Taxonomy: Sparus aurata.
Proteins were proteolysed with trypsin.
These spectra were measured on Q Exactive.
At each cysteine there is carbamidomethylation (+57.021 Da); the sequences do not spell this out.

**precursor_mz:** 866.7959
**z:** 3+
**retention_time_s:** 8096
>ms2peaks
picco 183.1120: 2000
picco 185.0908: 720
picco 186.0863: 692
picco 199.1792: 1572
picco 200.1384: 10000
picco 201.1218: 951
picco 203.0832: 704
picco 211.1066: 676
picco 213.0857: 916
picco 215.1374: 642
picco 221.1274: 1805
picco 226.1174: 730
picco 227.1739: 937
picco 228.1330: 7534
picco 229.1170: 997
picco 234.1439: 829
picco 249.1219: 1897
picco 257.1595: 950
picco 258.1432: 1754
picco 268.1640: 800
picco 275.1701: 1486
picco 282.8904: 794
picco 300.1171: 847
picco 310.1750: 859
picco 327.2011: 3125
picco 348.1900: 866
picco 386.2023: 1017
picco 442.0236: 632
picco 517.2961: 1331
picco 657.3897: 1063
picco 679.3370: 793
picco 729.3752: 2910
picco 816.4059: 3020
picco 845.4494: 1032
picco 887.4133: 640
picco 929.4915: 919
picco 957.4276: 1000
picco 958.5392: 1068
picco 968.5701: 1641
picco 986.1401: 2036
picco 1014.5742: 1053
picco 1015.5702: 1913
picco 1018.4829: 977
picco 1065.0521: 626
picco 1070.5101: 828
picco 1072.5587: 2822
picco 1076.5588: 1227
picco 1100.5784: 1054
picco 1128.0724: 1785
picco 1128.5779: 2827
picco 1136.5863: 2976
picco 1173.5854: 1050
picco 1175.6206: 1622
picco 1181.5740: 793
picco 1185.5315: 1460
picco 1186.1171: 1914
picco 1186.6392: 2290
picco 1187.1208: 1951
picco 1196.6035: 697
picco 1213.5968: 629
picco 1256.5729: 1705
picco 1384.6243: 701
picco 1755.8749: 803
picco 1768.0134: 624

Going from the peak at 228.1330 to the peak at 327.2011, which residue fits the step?
The gap is 99.0681, which matches valine (V), residue mass 99.0684.

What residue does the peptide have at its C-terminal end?
K, that is, lysine.

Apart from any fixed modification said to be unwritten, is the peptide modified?
No, there is none to report.

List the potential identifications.
  NLVQNNCLTRPIVFLSPDIEQK, probability 0.99

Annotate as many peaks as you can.
275.1701 [y2] | 517.2961 [y4] | 729.3752 [y6] | 816.4059 [y7] | 929.4915 [y8] | 1076.5588 [y9] | 1175.6206 [y10] | 1072.5587 [y18++] | 1136.5863 [y19++] | 1186.1171 [y20++] | 228.1330 [b2] | 327.2011 [b3] | 1213.5968 [b10] | 257.1595 [y2-H2O] | 258.1432 [y2-NH3] | 386.2023 [y3-H2O] | 1128.0724 [y19-NH3++] | 211.1066 [b2-NH3] | 310.1750 [b3-NH3] | 200.1384 [a2] | 183.1120 [int. LS-H2O] | 185.0908 [int. SP] | 201.1218 [int. LS] | 213.0857 [int. PD] | 215.1374 [int. LT] | 229.1170 [int. DI] | 300.1171 [int. SPD] | 348.1900 [int. FLS] | 657.3897 [int. PIVFLS] | 1128.5779 [y19-NH3++ isotope]

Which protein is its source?
SWI/SNF related, matrix associated, actin dependent regulator of chromatin subfamily c member 2 (smarcc1a, A0A671UVZ3), residues 155 to 176.

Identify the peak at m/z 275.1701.
At m/z 275.1701 the ion is y2, which denotes the last 2 residues (QK), charge 1+.